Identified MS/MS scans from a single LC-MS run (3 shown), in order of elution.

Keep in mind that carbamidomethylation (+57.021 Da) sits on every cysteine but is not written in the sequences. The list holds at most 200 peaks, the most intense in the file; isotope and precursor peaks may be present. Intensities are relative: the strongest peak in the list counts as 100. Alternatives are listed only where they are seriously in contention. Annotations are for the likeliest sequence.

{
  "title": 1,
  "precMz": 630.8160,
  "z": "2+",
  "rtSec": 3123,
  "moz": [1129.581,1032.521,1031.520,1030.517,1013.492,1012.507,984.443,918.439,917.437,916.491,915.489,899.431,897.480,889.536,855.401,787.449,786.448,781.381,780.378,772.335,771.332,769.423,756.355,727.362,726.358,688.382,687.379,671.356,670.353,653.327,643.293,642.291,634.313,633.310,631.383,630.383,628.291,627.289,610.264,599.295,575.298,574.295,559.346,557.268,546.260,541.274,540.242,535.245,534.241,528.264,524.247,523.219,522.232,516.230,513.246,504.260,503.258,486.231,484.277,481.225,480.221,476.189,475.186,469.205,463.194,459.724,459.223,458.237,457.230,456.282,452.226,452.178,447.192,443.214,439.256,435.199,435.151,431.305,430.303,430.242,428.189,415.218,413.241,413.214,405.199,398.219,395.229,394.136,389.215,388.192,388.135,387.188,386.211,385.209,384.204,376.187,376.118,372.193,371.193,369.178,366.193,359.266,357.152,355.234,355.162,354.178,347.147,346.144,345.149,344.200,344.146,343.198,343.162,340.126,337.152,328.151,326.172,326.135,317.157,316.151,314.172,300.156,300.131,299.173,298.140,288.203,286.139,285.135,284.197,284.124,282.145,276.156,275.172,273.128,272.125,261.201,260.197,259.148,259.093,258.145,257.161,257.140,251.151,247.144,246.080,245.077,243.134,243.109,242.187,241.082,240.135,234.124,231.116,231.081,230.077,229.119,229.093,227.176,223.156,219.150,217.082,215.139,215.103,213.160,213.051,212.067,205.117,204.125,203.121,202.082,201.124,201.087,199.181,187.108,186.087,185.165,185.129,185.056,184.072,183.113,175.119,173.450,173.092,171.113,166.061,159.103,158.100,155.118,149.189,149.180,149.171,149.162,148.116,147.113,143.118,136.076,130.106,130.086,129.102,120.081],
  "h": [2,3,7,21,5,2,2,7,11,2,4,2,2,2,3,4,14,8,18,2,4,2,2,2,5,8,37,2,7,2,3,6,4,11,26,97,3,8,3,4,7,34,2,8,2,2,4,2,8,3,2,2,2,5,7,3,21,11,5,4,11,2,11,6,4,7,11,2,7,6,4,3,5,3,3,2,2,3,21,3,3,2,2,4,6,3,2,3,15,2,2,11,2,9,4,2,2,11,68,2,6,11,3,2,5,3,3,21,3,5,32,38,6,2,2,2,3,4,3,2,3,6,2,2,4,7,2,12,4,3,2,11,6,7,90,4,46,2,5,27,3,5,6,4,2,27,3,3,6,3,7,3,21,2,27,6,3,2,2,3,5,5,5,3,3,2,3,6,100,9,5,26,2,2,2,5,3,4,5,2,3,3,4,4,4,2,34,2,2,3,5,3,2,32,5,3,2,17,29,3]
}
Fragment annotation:
| m/z | ion |
|---|---|
| 147.113 | y1 |
| 275.172 | y2 |
| 389.215 | y3 |
| 503.258 | y4 |
| 574.295 | y5 |
| 687.379 | y6 |
| 786.448 | y7 |
| 915.489 | y8 |
| 1030.517 | y9 |
| 1129.581 | y10 |
| 231.116 | b2 |
| 346.144 | b3 |
| 475.186 | b4 |
| 129.102 | y1-H2O |
| 130.086 | y1-NH3 |
| 257.161 | y2-H2O |
| 258.145 | y2-NH3 |
| 486.231 | y4-NH3 |
| 557.268 | y5-NH3 |
| 670.353 | y6-NH3 |
| 769.423 | y7-NH3 |
| 897.480 | y8-H2O |
| 1012.507 | y9-H2O |
| 1013.492 | y9-NH3 |
| 855.401 | b8-NH3 |
| 203.121 | a2 |
| 447.192 | a4 |
| 284.197 | internal VLA |
| 299.173 | internal LAN |
| 300.131 | internal ANN |
| 326.135 | internal VDE-H2O |
| 344.146 | internal VDE |
| 357.152 | internal NNQ |
| 413.214 | internal LANN |
| 413.241 | internal EVLA |
| 428.189 | internal ANNQ |
| 443.214 | internal VDEV |
| 457.230 | internal DEVL |
| 130.106 | y1-H2O isotope |
| 148.116 | y1 isotope |
| 204.125 | a2 isotope |
| 259.148 | y2-NH3 isotope |
| 345.149 | internal VDE isotope |
| 347.147 | b3 isotope |
| 458.237 | internal DEVL isotope |
| 476.189 | b4 isotope |
| 504.260 | y4 isotope |
| 575.298 | y5 isotope |
| 671.356 | y6-NH3 isotope |
| 688.382 | y6 isotope |
| 787.449 | y7 isotope |
| 916.491 | y8 isotope |
| 1031.520 | y9 isotope |
| 1032.521 | y9 2nd isotope |
What it could be:
#1 MVDEVLANNQK, 99%
Modified residues: none
Molecular formula: C52H89N15O19S
Theoretical neutral mass: 1259.6180 Da
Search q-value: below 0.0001
Likely interfering peptide: NDIHFVEEEK (2+, m/z 630.30): b2 230.077, y2 276.156, b3 343.162, y3 405.199, b4 480.221, y4 534.241, b5 627.289, y5 633.310, b6 726.358, y6 780.378, y7 917.437, b8 984.443

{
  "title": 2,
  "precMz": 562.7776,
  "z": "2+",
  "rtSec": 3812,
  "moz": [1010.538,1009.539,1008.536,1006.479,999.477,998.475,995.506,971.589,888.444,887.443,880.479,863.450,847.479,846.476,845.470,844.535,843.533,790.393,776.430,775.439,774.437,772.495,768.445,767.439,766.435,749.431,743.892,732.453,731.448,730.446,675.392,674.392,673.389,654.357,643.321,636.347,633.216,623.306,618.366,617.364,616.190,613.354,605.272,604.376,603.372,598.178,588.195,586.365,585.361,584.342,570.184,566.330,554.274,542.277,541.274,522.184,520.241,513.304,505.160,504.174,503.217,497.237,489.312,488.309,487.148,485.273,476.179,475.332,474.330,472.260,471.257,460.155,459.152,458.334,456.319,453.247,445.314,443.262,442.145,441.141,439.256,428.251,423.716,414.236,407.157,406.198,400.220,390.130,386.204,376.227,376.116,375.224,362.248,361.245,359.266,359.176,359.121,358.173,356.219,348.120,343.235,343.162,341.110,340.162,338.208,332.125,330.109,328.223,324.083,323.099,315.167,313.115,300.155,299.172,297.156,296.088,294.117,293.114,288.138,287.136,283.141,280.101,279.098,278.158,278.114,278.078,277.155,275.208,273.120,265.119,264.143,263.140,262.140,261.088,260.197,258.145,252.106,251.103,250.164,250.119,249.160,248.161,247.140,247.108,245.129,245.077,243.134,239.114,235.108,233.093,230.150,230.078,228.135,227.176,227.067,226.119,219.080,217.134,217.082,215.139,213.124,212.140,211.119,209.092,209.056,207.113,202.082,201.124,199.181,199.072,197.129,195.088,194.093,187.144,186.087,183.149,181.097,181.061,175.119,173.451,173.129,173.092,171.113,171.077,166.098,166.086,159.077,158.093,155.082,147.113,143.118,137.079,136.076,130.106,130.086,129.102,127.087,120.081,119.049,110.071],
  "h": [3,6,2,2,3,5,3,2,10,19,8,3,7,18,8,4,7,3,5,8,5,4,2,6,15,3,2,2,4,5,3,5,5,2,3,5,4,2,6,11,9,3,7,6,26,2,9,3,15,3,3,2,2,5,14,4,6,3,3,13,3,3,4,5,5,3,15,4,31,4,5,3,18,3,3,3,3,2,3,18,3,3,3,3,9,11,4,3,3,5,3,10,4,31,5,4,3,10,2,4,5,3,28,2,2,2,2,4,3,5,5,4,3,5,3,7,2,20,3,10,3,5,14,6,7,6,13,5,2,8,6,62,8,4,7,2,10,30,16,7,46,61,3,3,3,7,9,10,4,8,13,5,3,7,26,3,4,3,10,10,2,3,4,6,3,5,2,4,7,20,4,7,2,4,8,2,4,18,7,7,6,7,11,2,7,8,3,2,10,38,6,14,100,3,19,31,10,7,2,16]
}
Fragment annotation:
| m/z | ion |
|---|---|
| 147.113 | y1 |
| 248.161 | y2 |
| 361.245 | y3 |
| 474.330 | y4 |
| 603.372 | y5 |
| 766.435 | y6 |
| 880.479 | y7 |
| 995.506 | y8 |
| 245.077 | b2 |
| 359.121 | b3 |
| 522.184 | b4 |
| 129.102 | y1-H2O |
| 130.086 | y1-NH3 |
| 230.150 | y2-H2O |
| 343.235 | y3-H2O |
| 456.319 | y4-H2O |
| 585.361 | y5-H2O |
| 863.450 | y7-NH3 |
| 227.067 | b2-H2O |
| 341.110 | b3-H2O |
| 504.174 | b4-H2O |
| 505.160 | b4-NH3 |
| 633.216 | b5-H2O |
| 217.082 | a2 |
| 328.223 | internal LLT |
| 338.208 | internal ELL-H2O |
| 356.219 | internal ELL |
| 406.198 | internal YEL |
| 407.157 | internal NYE |
| 520.241 | internal NYEL |
| 136.076 | imm(Y) |
| 130.106 | y1-H2O isotope |
| 137.079 | imm(Y) isotope |
| 362.248 | y3 isotope |
| 475.332 | y4 isotope |
| 586.365 | y5-H2O isotope |
| 604.376 | y5 isotope |
| 767.439 | y6 isotope |
| 768.445 | y6 2nd isotope |
What it could be:
#1 EDNYELLTK, 99%
Modified residues: none
Molecular formula: C49H77N11O19
Theoretical neutral mass: 1123.5397 Da
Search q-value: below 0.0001

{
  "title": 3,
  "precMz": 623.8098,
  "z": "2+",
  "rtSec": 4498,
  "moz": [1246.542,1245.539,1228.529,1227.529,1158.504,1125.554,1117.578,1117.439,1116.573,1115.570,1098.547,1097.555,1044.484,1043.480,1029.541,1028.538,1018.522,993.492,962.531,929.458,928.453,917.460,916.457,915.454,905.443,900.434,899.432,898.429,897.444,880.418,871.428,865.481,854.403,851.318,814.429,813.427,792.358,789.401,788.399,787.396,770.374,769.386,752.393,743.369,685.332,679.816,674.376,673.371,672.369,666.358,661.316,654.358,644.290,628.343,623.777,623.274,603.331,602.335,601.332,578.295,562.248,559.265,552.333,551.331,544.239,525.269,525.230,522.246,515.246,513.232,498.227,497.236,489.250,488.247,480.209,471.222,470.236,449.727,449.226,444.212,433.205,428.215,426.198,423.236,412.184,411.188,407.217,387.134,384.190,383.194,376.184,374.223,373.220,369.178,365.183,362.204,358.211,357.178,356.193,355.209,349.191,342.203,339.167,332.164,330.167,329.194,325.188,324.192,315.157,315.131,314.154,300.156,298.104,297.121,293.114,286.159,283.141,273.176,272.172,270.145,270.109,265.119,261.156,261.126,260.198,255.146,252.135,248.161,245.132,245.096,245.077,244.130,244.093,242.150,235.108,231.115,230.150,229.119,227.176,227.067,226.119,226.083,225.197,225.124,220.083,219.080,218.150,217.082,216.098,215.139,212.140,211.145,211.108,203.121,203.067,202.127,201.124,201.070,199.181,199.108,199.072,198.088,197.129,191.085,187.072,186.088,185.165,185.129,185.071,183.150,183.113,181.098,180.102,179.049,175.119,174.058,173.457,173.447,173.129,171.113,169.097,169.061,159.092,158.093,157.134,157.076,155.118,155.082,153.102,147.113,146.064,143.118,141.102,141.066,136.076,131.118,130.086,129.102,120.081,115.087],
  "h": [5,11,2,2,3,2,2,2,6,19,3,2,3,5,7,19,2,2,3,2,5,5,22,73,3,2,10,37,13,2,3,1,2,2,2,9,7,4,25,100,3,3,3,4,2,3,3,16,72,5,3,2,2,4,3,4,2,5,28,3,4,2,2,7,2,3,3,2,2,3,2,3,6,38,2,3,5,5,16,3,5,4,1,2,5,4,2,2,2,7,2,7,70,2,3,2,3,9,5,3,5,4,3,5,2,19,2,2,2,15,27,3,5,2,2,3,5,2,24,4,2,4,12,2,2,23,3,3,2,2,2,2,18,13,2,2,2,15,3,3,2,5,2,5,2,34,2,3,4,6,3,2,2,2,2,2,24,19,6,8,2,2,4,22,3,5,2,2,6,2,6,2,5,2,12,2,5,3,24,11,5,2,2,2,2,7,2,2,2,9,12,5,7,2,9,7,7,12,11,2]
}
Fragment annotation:
| m/z | ion |
|---|---|
| 175.119 | y1 |
| 272.172 | y2 |
| 373.220 | y3 |
| 488.247 | y4 |
| 601.332 | y5 |
| 672.369 | y6 |
| 787.396 | y7 |
| 915.454 | y8 |
| 1028.538 | y9 |
| 1115.570 | y10 |
| 219.080 | b2 |
| 332.164 | b3 |
| 158.093 | y1-NH3 |
| 255.146 | y2-NH3 |
| 355.209 | y3-H2O |
| 356.193 | y3-NH3 |
| 470.236 | y4-H2O |
| 471.222 | y4-NH3 |
| 654.358 | y6-H2O |
| 769.386 | y7-H2O |
| 770.374 | y7-NH3 |
| 897.444 | y8-H2O |
| 898.429 | y8-NH3 |
| 449.226 | y8-H2O^2 |
| 1097.555 | y10-H2O |
| 1098.547 | y10-NH3 |
| 201.070 | b2-H2O |
| 314.154 | b3-H2O |
| 191.085 | a2 |
| 157.134 | internal AI-CO |
| 173.129 | internal SI-CO |
| 183.113 | internal SI-H2O |
| 185.129 | internal AI |
| 187.072 | internal DA |
| 199.072 | internal DT-H2O |
| 201.124 | internal SI |
| 216.098 | internal QD-CO |
| 217.082 | internal DT |
| 229.119 | internal ID |
| 242.150 | internal IQ |
| 244.093 | internal QD |
| 300.156 | internal DAI |
| 315.131 | internal QDA |
| 330.167 | internal IDT |
| 357.178 | internal IQD |
| 428.215 | internal IQDA |
| 444.212 | internal SIQD |
| 202.127 | internal SI isotope |
| 220.083 | b2 isotope |
| 245.096 | internal QD isotope |
| 273.176 | y2 isotope |
| 315.157 | b3-H2O isotope |
| 374.223 | y3 isotope |
| 449.727 | y8-H2O^2 isotope |
| 489.250 | y4 isotope |
| 602.335 | y5 isotope |
| 673.371 | y6 isotope |
| 674.376 | y6 2nd isotope |
| 788.399 | y7 isotope |
| 789.401 | y7 2nd isotope |
| 899.432 | y8-NH3 isotope |
| 900.434 | y8-NH3 2nd isotope |
| 916.457 | y8 isotope |
| 917.460 | y8 2nd isotope |
| 1029.541 | y9 isotope |
| 1116.573 | y10 isotope |
| 1117.578 | y10 2nd isotope |
What it could be:
#1 MSIQDAIDTPR, 99%
Modified residues: none
Molecular formula: C51H87N15O19S
Theoretical neutral mass: 1245.6023 Da
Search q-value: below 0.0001
Likely interfering peptide: TPANEISDDDFDRFTK (3+, m/z 624.29): y1 147.113, b2 199.108, y2 248.161, b3 270.145, b4 384.190, b5 513.232, y4 551.331, y5 666.358, y6 813.427, y7 928.453, y8 1043.480, y9 1158.504, y10 1245.539

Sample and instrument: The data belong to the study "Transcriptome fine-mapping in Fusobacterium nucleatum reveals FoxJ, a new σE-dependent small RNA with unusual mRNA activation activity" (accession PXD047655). Sampled organism(s): Fusobacterium nucleatum subsp. nucleatum ATCC 23726. Sample conditions: strain: ATCC 23726; material: cells; genome: NZ_CP028109.1. Protease: trypsin. Acquired on Orbitrap Fusion with HCD.